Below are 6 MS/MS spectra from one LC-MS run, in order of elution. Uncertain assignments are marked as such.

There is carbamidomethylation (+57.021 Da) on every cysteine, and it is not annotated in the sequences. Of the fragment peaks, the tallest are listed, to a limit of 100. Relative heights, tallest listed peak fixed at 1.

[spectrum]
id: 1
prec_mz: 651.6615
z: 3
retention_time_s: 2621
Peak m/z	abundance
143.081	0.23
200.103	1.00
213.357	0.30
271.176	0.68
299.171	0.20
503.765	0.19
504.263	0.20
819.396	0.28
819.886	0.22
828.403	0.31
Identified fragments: y9++ at 503.765 | b2 +AA at 143.081 | b3 +G at 200.103 | b4 +V at 299.171 | y15-NH3++ at 819.396 | a4 at 271.176 | y9++ isotope at 504.263
Possible identities: {"AAGVSEAVFDRGGNRYAGR": "tentative, 60%"}
Neutral mass: 1951.963 Da

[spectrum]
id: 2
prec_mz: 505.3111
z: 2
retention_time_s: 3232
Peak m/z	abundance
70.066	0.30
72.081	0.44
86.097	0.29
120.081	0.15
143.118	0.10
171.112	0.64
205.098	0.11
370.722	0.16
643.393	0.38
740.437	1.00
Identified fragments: y7 at 643.393 | y8 +P at 740.437 | y8++ at 370.722 | b2 +VA at 171.112 | a2 at 143.118 | imm(P) at 70.066 | imm(V) at 72.081 | imm(L/I) at 86.097
Possible identities: {"VAVPGGIVAAR": "good, 90%"}
Bond coverage: 3 of 10
Neutral mass: 1008.608 Da

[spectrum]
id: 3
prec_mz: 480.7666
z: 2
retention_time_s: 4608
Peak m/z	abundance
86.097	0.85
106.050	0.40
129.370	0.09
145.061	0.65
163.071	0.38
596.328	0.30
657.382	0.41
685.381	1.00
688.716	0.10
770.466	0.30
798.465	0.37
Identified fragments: y1 +S at 106.050 | y2 +G at 163.071 | b6 at 685.381 | b7 +L at 798.465 | y2-H2O at 145.061 | b5-H2O at 596.328 | a6 at 657.382 | a7 at 770.466 | imm(L/I) at 86.097
Possible identities: {"RAWLSALGS": "good, 90%"}
Bond coverage: 3 of 8
Neutral mass: 959.519 Da

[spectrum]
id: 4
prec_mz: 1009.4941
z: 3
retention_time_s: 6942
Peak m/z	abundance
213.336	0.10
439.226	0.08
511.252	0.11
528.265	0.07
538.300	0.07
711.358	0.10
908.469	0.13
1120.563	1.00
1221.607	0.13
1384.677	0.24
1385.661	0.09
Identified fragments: y3 +YTR at 439.226 | y4 +V at 538.300 | y7 +QEI at 908.469 | y9 +PD at 1120.563 | y10 +T at 1221.607 | y11 +Y at 1384.677 | b6 at 511.252 | b8 +TV at 711.358
Possible identities: {"AGGPDITVGTGPFELTEYTPDQEIVYTR": "good, 90%"}
Bond coverage: 8 of 27
Neutral mass: 3025.460 Da

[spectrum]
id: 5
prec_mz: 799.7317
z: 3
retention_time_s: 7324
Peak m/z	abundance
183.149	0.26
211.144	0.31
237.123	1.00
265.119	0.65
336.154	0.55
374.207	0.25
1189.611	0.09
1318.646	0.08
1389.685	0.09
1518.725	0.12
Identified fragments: y10 at 1189.611 | y11 +E at 1318.646 | y12 +A at 1389.685 | y13 +E at 1518.725 | b2 +TY at 265.119 | b3 +A at 336.154 | a2 at 237.123 | internal-PL-CO at 183.149 | internal-PL at 211.144 | internal-PLY at 374.207
Possible identities: {"TYAAPLYVEAEFMNHLTGEIK": "good, 90%"}
Bond coverage: 6 of 20
Neutral mass: 2396.173 Da

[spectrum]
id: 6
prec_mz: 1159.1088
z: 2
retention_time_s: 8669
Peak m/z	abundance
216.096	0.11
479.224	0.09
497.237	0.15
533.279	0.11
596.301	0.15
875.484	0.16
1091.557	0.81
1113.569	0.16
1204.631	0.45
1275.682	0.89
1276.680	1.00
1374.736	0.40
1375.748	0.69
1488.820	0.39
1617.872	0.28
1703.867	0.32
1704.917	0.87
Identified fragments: y4 at 533.279 | y7 +TQL at 875.484 | y9 +SE at 1091.557 | y10 +L at 1204.631 | y11 +A at 1275.682 | y12 +V at 1374.736 | y15 +SEL at 1703.867 | b11 at 1113.569 | b5-H2O at 497.237 | b6-H2O at 596.301 | internal-NT at 216.096 | y11 isotope at 1276.680
Possible identities: {"EGINTVSELVALSETQLMNIR": "good, 90%"}
Bond coverage: 7 of 20
Neutral mass: 2316.203 Da

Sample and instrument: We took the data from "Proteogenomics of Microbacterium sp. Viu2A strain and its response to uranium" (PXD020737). Species sampled: Microbacterium sp. The sample: strain: Viu2A. Proteolytic enzyme: trypsin. Mass spectrometer: Q Exactive HF.